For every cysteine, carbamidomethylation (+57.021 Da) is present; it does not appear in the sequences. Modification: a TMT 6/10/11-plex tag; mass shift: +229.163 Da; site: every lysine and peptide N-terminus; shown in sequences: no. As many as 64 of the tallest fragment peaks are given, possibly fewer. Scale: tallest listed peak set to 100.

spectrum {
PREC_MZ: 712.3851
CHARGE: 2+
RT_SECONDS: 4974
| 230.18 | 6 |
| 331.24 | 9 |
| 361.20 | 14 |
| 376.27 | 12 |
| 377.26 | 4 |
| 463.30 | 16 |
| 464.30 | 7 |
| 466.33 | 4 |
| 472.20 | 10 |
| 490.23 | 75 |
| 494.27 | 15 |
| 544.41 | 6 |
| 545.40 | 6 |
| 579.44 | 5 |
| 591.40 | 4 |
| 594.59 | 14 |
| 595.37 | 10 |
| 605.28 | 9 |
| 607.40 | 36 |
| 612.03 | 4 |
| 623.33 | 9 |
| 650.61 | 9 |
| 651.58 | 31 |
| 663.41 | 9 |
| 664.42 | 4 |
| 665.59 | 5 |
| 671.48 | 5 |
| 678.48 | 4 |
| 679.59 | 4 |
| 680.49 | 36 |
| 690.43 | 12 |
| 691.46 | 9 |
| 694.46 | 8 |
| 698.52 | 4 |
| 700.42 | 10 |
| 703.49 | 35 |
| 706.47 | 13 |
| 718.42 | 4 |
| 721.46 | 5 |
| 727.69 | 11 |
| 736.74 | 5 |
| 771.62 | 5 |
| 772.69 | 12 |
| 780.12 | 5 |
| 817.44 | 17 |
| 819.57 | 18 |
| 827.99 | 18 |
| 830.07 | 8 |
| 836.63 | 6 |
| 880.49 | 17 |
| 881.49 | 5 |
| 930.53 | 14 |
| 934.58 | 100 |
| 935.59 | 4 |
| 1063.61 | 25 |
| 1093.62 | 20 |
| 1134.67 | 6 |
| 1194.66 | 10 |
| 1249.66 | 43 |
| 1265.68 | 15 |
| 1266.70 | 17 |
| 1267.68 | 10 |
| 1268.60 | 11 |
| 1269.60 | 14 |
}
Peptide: TYLVLDEADR
How sure: almost certain, 99%
Mods: only the fixed ones; Mass error: -0.1 ppm; Share of listed intensity explained: 55%; Backbone bonds with an ion: 9 of 9; Measured neutral mass: 1422.756 Da
Fragment matches:
361.20  y3
490.23  y4
605.28  y5
718.42  y6
817.44  y7
930.53  y8
1093.62  y9
331.24  b1
494.27  b2
607.40  b3
706.47  b4
819.57  b5
934.58  b6
1063.61  b7
1134.67  b8
1249.66  b9
472.20  y4-H2O
700.42  y6-H2O
466.33  a2
579.44  a3
678.48  a4
703.49  p-H2O^2+
935.59  b6 iso1

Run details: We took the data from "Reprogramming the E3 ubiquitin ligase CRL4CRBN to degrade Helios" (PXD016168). The origin of the sample is Homo sapiens. Sample conditions: run type: fraction series; strain: Jurkat; material: cells; health: T-cell acute lymphoblastic leukemia cell line; time: 4 hours; tmt channels: vehicle (DMSO) x3, ALV1 1 µM, ALV2 1 µM; fraction: 9. Protein digestion was performed with trypsin. These are CID spectra acquired on Orbitrap Fusion Lumos. Expect fragment mass errors of up to 0.5 m/z.